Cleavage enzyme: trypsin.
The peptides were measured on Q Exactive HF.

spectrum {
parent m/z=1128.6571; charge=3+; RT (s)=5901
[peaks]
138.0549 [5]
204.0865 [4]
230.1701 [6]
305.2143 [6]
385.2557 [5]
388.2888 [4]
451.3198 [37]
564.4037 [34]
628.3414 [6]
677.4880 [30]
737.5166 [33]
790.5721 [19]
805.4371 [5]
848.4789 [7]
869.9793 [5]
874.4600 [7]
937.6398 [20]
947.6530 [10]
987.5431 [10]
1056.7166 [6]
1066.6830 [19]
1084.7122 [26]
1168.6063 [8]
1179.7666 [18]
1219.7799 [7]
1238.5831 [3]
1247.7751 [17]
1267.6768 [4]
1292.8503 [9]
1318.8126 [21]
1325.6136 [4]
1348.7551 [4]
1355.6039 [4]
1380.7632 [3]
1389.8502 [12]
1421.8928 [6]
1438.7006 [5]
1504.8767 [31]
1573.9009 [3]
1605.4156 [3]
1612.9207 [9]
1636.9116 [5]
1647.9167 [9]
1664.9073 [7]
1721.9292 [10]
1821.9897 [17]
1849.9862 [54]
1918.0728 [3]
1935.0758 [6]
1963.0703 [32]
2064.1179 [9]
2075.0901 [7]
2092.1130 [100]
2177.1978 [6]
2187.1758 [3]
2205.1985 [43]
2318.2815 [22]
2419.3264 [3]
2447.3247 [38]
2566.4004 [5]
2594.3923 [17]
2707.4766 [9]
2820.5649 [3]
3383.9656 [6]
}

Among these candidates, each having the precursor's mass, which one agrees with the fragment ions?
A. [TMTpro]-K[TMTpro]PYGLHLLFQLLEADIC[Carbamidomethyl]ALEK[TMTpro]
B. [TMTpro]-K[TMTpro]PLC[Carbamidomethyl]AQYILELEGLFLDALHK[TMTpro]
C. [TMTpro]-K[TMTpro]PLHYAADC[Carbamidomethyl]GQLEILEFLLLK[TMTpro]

Option C.

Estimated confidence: near certain
Peak labels: tag ion = 305.2143; y1 = 451.3198; y2 = 564.4037; y3 = 677.4880; b1 = 737.5166; y4 = 790.5721; y5 = 937.6398; b3 = 947.6530; a4 = 1056.7166; y6 = 1066.6830; b4 = 1084.7122; y7 = 1179.7666; a5 = 1219.7799; b5 = 1247.7751; y8 = 1292.8503; b6 = 1318.8126; b7 = 1389.8502; y9 = 1421.8928; b8 = 1504.8767; a9 = 1636.9116; b9 = 1664.9073; b10 = 1721.9292; a11 = 1821.9897; b11 = 1849.9862; a12 = 1935.0758; b12 = 1963.0703; a13 = 2064.1179; b13-NH3 = 2075.0901; b13 = 2092.1130; a14 = 2177.1978; b14-H2O = 2187.1758; b14 = 2205.1985; b15 = 2318.2815; a16 = 2419.3264; b16 = 2447.3247; a17 = 2566.4004; b17 = 2594.3923; b18 = 2707.4766; b19 = 2820.5649; precursor = 3383.9656